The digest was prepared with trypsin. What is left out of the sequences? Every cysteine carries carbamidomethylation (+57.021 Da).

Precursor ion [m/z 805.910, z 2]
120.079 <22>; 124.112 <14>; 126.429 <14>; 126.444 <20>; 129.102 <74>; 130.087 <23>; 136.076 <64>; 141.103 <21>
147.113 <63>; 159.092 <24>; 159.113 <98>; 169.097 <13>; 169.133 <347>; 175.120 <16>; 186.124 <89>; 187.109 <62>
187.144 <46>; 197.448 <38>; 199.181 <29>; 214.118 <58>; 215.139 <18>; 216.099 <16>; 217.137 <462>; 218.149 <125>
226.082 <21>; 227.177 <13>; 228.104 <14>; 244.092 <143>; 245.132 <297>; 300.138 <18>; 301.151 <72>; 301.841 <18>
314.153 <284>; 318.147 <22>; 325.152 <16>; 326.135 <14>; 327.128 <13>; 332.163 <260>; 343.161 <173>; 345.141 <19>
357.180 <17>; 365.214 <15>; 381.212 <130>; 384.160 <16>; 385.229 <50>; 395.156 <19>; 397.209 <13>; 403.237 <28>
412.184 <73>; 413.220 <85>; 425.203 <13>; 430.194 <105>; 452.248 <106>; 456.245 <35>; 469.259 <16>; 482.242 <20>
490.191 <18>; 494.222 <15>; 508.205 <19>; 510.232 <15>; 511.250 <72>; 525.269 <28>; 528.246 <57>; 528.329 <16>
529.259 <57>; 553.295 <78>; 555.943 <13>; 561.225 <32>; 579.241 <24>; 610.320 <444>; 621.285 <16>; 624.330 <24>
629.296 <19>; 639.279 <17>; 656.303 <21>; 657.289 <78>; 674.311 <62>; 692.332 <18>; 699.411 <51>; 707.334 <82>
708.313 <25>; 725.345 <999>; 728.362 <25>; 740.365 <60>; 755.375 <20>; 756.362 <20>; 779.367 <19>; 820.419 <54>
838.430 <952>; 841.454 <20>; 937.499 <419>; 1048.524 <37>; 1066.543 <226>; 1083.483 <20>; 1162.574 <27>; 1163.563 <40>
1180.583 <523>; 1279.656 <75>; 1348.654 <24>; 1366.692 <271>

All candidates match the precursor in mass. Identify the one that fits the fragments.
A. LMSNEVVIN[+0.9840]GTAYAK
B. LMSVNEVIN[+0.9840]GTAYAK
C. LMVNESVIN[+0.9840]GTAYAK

It is B, LMSVNEVIN[+0.9840]GTAYAK. Tally of matched b and y ions: 15 for A, 17 for B and 13 for C.

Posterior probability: 99%
Peak identities: y1-H2O 129.102 | y1-NH3 130.087 | imm. Y 136.076 | y1 147.113 | int(SV-CO) 159.113 | int(SV-H2O) 169.097 | int(VN-CO) 186.124 | int(SV) 187.109 | int(VN) 214.118 | int(NE-CO) 216.099 | a2 217.137 | y2 218.149 | int(NE-H2O) 226.082 | int(NE) 244.092 | b2 245.132 | int(MSV-H2O) 300.138 | int(SVN) 301.151 | b3-H2O 314.153 | int(MSV) 318.147 | int(VNE-H2O) 325.152 | b3 332.163 | int(VNE) 343.161 | int(N[+0.9840]GTA) 345.141 | y3 381.212 | b4-H2O 413.220 | int(SVNE) 430.194 | y4 452.248 | int(NEVI) 456.245 | y9^2 469.259 | y10-NH3^2 525.269 | b5-NH3 528.246 | y5 553.295 | y6 610.320 | b6-H2O 656.303 | b6-NH3 657.289 | b6 674.311 | y7-H2O 707.334 | y7-NH3 708.313 | y7 725.345 | y14-H2O^2 740.365 | b7-H2O 755.375 | b7-NH3 756.362 | y8-H2O 820.419 | y8 838.430 | y9 937.499 | y10-H2O 1048.524 | y10 1066.543 | y11-H2O 1162.574 | y11-NH3 1163.563 | y11 1180.583 | y12 1279.656 | y13-H2O 1348.654 | y13 1366.692